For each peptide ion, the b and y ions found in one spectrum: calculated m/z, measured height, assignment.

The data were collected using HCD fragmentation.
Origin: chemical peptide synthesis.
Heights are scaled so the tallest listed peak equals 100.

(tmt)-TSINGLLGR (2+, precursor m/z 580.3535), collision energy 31
175.119 75 y1+
232.140 6 y2+
331.218 25 b1+
345.224 7 y3+
418.250 18 b2+
515.330 11 y5+
531.334 22 b3+
629.373 31 y6+
645.377 24 b4+
702.398 81 b5+
742.457 16 y7+
815.482 100 b6+
829.489 55 y8+
928.567 36 b7+
985.588 57 b8+

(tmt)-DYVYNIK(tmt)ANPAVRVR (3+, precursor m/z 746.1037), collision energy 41
175.119 43 y1+
274.187 17 y2+
345.197 100 b1+
349.227 2 y6++
430.288 3 y3+
508.260 62 b2+
529.357 2 y4+
607.329 50 b3+
620.396 5 y9++
676.938 2 y10++
677.892 14 b7++
697.447 11 y6+
713.411 7 b8++
811.490 5 y7+
882.527 7 y8+
884.435 25 b5+
904.011 3 b12++
946.557 4 y14++
997.519 7 b6+
1031.596 8 b14++

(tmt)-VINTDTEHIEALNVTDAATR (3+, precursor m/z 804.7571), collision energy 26
175.119 7 y1+
276.167 1 y2+
329.239 4 b1+
347.204 2 y3+
418.241 21 y4+
442.323 2 b2+
533.268 4 y5+
570.298 100 b8++
626.840 45 b9++
634.315 18 y6+
637.341 2 y12++
691.362 61 b10++
705.870 16 y13++
726.880 59 b11++
733.384 9 y7+
772.440 17 b5+
783.422 38 b12++
820.916 9 y15++
840.444 13 b13++
847.427 34 y8+
873.488 8 b6+
889.978 11 b14++
940.502 3 b15++
960.511 25 y9+
998.015 7 b16++
1002.531 41 b7+
1031.548 27 y10+
1033.534 8 b17++
1042.516 3 y19++
1139.589 5 b8+
1160.591 55 y11+
1252.673 2 b9+
1273.675 21 y12+

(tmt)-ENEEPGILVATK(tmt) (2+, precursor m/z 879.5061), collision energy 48
359.213 100 b1+
376.276 49 y1+
473.256 68 b2+
477.323 34 y2+
548.361 33 y3+
602.298 70 b3+
647.429 11 y4+
731.341 50 b4+
760.513 5 y5+
828.394 9 b5+
885.415 31 b6+
930.619 1 y7+
998.499 10 b7+
1027.671 3 y8+
1111.583 3 b8+

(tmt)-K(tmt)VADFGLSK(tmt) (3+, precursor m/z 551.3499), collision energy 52
294.218 34 b1++
343.752 14 b2++
376.276 31 y1+
379.270 15 b3++
436.784 100 b4++
463.308 43 y2+
510.318 7 b5++
538.829 10 b6++
576.392 7 y3+
587.428 24 b1+
633.413 13 y4+
686.497 4 b2+
757.534 3 b3+
780.482 9 y5+
872.561 16 b4+
895.509 3 y6+
966.546 2 y7+
1019.629 2 b5+
1065.614 2 y8+
1076.651 2 b6+

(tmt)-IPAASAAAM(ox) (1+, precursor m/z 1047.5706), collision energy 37
166.053 5 y1+
237.090 6 y2+
308.127 3 y3+
343.254 100 b1+
379.165 1 y4+
440.307 7 b2+
511.344 18 b3+
582.381 14 b4+
669.413 15 b5+
705.324 1 y8+
740.450 13 b6+
811.488 10 b7+
882.525 3 b8+

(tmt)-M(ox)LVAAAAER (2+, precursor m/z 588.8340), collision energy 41
175.119 100 y1+
304.162 5 y2+
375.199 6 y3+
377.206 9 b1+
446.236 8 y4+
490.290 6 b2+
517.273 11 y5+
588.310 26 y6+
660.395 11 b4+
687.378 24 y7+
731.432 12 b5+
800.462 34 y8+
802.469 6 b6+
873.507 2 b7+
1002.549 1 b8+

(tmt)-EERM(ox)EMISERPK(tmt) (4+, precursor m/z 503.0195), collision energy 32
237.168 29 y2++
315.218 26 y3++
322.682 31 b3++
359.213 44 b1+
376.276 26 y1+
423.256 26 y5++
460.721 19 b5++
473.328 100 y2+
479.798 54 y6++
488.255 34 b2+
507.941 10 y10+++
512.916 41 b10+++
526.241 10 b6++
545.318 68 y7++
550.955 37 y11+++
582.783 16 b7++
609.839 38 y8++
626.299 9 b8++
683.357 12 y9++
690.820 19 b9++

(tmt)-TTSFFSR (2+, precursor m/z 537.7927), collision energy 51
175.119 100 y1+
262.151 20 y2+
331.218 46 b1+
409.219 8 y3+
432.266 45 b2+
519.298 73 b3+
556.288 6 y4+
643.320 7 y5+
666.366 12 b4+
744.367 5 y6+

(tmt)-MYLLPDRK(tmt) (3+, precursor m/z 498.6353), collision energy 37
266.692 73 y2++
361.211 28 b1+
372.732 11 y4++
376.276 27 y1+
429.274 6 y5++
485.816 7 y6++
524.274 80 b2+
532.377 7 y2+
559.815 8 b7++
567.348 25 y7++
637.358 100 b3+
647.404 1 y3+
744.457 16 y4+
750.442 44 b4+
857.541 6 y5+
962.522 19 b6+
970.625 4 y6+
1133.688 4 y7+

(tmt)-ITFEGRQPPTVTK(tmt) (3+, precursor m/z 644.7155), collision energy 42
343.254 47 b1+
376.276 100 y1+
436.276 17 y6++
444.302 25 b2+
467.271 32 b6++
477.323 62 y2+
576.392 25 y3+
591.370 18 b3+
606.867 21 y9++
677.440 17 y4+
720.413 40 b4+
744.922 13 y11++
774.492 38 y5+
777.434 18 b5+
778.935 13 b12++
795.446 29 y12++
871.545 37 y6+
933.536 17 b6+

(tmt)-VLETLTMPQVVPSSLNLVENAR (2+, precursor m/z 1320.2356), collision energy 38
175.119 14 y1+
246.156 5 y2+
329.239 75 b1+
360.199 22 y3+
442.323 49 b2+
489.242 9 y4+
571.365 78 b3+
588.310 6 y5+
672.413 81 b4+
701.394 7 y6+
785.497 64 b5+
815.437 8 y7+
886.545 100 b6+
928.521 5 y8+
1015.553 5 y9+
1017.585 33 b7+
1102.585 3 y10+
1114.638 2 b8+
1199.638 58 y11+
1242.697 5 b9+
1298.706 17 y12+
1341.765 5 b10+
1397.775 6 y13+
1440.833 4 b11+
1525.833 3 y14+
1622.886 51 y15+
1753.927 7 y16+
1854.974 5 y17+
1968.058 2 y18+

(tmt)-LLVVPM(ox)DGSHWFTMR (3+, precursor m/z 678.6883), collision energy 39
175.119 13 y1+
306.159 5 y2+
343.254 23 b1+
407.207 10 y3+
439.211 13 y6++
456.338 57 b2+
482.727 2 y7++
511.237 9 y8++
554.276 30 y4+
555.407 100 b3+
568.751 4 y9++
642.268 2 y10++
647.855 2 b10++
654.475 71 b4+
690.795 6 y11++
740.355 42 y5+
877.414 12 y6+
964.446 5 y7+
1021.467 14 y8+
1136.494 11 y9+
1380.582 3 y11+